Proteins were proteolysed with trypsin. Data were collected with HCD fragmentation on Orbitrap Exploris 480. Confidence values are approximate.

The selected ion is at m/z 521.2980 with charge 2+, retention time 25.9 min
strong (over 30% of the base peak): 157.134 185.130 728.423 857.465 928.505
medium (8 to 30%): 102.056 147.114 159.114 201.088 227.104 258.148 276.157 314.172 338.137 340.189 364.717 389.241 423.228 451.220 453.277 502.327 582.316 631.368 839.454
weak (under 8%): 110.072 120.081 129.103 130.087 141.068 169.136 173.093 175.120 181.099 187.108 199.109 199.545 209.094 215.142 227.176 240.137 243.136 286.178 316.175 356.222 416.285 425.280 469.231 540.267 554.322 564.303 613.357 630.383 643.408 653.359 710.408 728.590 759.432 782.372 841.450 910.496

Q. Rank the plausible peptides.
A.
1. LAEPELIEK (0.99)

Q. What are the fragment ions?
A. 728.423 (y6), 185.130 (b2), 157.134 (a2), 928.505 (y8), 857.465 (y7), 340.189 (int(PEL)), 389.241 (y3), 839.454 (y7-H2O), 102.056 (imm. E), 502.327 (y4), 364.717 (y6²⁺), 276.157 (y2), 147.114 (y1), 582.316 (int(PELIE)), 453.277 (int(PELI)), 227.104 (int(EP)), 201.088 (int(AE)), 258.148 (y2-H2O), 631.368 (y5), 314.172 (b3), 469.231 (int(EPEL)), 243.136 (int(EL)), 209.094 (int(EP-H2O)), 129.103 (y1-H2O), 540.267 (b5), 653.359 (b6), 613.357 (y5-H2O), 130.087 (y1-NH3), 286.178 (a3), 199.109 (int(EP-CO)), 215.142 (int(EL-CO)), 710.408 (y6-H2O), 173.093 (int(AE-CO)), 910.496 (y8-H2O), 356.222 (int(ELI)), 227.176 (int(LI))

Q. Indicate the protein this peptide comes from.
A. Adenylyl-sulfate reductase subunit alpha (aprA, A0A4P6HRV0, Solidesulfovibrio carbinolicus), residues 15 to 23.

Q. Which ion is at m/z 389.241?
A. The ion observed at m/z 389.241 is y3. It represents the last 3 residues (IEK), charge 1+.

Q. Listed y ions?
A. y1, y2, y3, y4, y5, y6, y7 and y8.

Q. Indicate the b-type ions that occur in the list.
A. b2, b3, b5 and b6.